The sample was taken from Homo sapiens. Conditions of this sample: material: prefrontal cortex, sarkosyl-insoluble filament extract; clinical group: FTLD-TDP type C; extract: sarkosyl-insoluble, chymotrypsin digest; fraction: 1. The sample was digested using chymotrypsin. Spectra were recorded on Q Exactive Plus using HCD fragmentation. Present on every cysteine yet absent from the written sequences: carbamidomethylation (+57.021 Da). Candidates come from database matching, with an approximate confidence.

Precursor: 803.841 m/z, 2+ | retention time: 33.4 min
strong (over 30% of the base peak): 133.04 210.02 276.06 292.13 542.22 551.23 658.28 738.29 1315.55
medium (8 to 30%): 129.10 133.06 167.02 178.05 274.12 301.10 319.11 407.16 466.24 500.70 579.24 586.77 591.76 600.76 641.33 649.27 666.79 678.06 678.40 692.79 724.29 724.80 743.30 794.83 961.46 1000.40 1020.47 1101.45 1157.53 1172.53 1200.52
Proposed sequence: ASCMHRQETVDCL (0.99)
Elemental formula: C62H103N21O23S3
Calculated monoisotopic mass: 1605.6698 Da
Explained intensity: 71%
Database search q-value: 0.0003
Observed mass: 1605.667 Da
Termini: one end was not made by the enzyme
Fragment ions: 292.13: y(2), 407.16: y(3), 1020.47: y(8), 1157.53: y(9), 724.80: y(11)++, 319.11: b(3), 743.30: b(6), 1000.40: b(8), 500.70: b(8)++, 1101.45: b(9), 551.23: b(9)++, 1200.52: b(10), 600.76: b(10)++, 1315.55: b(11), 658.28: b(11)++, 738.29: b(12)++, 274.12: y(2)-H2O, 301.10: b(3)-H2O, 542.22: b(9)-H2O++, 591.76: b(10)-H2O++, 649.27: b(11)-H2O++, 1172.53: a(10), 794.83: prec-H2O++, 276.06: internal DC, 133.04: imm. C(cam)